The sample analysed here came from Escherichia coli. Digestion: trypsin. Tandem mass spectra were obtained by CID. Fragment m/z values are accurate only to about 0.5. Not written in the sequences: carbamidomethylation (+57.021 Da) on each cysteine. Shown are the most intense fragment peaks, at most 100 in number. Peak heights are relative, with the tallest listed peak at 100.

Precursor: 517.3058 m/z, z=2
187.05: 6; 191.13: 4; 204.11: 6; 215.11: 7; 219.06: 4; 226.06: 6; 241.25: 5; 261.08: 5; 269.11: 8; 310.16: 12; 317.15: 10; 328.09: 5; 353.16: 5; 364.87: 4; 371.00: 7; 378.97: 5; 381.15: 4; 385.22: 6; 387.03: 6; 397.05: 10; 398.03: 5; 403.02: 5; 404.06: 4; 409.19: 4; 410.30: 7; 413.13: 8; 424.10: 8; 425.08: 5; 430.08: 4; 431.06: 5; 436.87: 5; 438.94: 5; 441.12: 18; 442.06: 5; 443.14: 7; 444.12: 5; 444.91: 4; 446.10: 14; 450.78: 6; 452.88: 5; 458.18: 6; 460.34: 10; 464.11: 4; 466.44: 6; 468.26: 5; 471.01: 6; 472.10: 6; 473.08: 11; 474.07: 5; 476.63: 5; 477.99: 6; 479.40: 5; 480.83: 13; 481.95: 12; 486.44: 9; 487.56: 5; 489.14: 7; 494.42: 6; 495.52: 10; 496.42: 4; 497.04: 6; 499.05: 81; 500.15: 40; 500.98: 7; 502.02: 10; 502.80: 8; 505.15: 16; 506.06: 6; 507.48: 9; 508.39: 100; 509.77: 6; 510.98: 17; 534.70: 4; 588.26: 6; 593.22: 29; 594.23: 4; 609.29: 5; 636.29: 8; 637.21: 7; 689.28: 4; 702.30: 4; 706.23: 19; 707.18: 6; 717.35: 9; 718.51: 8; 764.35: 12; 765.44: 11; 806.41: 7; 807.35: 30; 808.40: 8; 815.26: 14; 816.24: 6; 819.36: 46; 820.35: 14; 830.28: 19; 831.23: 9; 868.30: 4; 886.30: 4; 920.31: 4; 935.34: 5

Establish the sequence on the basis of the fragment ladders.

Since the precursor at m/z 517.3058 has charge 2+, its neutral mass is 1032.597 Da.

Reading from the C-terminal end, the y series starts at water plus a proton (19.018):
y2 261.08: +242.06 = a gap, perhaps E + L/I, or K/Q + N
y4 446.10: +185.02 = a gap, perhaps A + N, or G + K/Q
y5 593.22: +147.12 = F
y6 706.23: +113.01 = L/I
y7 819.36: +113.13 = L/I
y8 920.31: +100.95 = T
End of the y ladder to MH+: 113.29 = L/I

From a start of one proton (1.007), the b ions read from the N-terminal end:
b2 215.11: +214.10 = a gap, perhaps D + V, or L/I + T
b3 328.09: +112.98 = L/I
b4 441.12: +113.03 = L/I
b5 588.26: +147.14 = F
b6 702.30: +114.04 = N
Step from the final b ion to the whole peptide (MH+ - H2O): 313.29 = an unresolved gap

Between the cleavages of b 702.30 and y 261.08, by the precursor mass: 71.23 = A

Together the steps give LTLLFNA(242.06 Da), with each open stretch written as its mass. L is written for L/I.

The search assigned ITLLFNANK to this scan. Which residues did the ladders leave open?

242.06: NK, 242.138 by calculation
The peptide's calculated mass is 1032.597 Da.

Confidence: 99%
Assignments:
a2 187.05
b2 215.11
y2 261.08
b3-H2O 310.16
b3 328.09
b4 441.12
b4 isotope 442.06
y4 446.10
parent-H2O++ 508.39
b5 588.26
y5 593.22
y5 isotope 594.23
y6-NH3 689.28
b6 702.30
y6 706.23
y6 isotope 707.18
y7 819.36
y7 isotope 820.35
y8 920.31